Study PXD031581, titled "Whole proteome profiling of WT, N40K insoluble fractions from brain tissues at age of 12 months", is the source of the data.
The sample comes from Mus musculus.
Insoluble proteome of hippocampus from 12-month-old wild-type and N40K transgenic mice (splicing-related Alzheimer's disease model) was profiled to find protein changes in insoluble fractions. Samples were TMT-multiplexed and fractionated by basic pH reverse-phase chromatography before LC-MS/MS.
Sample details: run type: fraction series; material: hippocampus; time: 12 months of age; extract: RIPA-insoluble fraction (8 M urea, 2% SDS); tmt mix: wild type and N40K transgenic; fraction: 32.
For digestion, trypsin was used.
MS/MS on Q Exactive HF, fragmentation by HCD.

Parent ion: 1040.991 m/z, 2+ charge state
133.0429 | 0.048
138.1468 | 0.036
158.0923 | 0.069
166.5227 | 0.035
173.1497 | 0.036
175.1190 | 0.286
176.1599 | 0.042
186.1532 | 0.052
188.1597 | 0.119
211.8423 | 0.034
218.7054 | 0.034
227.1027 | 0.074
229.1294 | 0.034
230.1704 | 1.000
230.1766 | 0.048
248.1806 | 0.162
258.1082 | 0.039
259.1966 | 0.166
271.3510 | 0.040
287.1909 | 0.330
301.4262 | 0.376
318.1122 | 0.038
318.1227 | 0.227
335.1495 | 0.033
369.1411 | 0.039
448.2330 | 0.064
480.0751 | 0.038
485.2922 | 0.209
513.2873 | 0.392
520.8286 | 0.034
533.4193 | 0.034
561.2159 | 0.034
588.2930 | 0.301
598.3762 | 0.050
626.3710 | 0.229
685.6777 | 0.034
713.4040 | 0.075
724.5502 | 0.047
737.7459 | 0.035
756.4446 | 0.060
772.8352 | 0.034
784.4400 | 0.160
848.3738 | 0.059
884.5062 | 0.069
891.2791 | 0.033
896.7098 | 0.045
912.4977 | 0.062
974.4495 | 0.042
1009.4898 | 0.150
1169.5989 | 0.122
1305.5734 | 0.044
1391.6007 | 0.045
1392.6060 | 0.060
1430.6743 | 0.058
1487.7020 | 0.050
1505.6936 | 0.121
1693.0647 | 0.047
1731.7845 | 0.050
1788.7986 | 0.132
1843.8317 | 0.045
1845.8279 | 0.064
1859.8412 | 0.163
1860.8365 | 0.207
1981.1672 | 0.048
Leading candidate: [TMT6plex]-GPELSAQEQM[Oxidation]EGMLC[Carbamidomethyl]R
Posterior probability: 0.70
Alternatives: [TMT6plex]-GPELSAQEQMEGM[Oxidation]LC[Carbamidomethyl]R, probability 0.30
Same sequence; the site is what is uncertain.
What each peak is for the leading candidate:
175.12  y1
335.15  y2
448.23  y3
287.19  b1
513.29  b3
626.37  b4
713.40  b5
784.44  b6
912.50  b7
1169.60  b9
158.09  y1-NH3
318.12  y2-NH3
848.37  y7-CH4SO
1391.60  y12-CH4SO
259.20  a1
485.29  a3
598.38  a4
756.44  a6
884.51  a7
318.11  int. EGM
133.04  immonium C(cam)
230.17  cleaved tag
1392.61  y12-CH4SO+i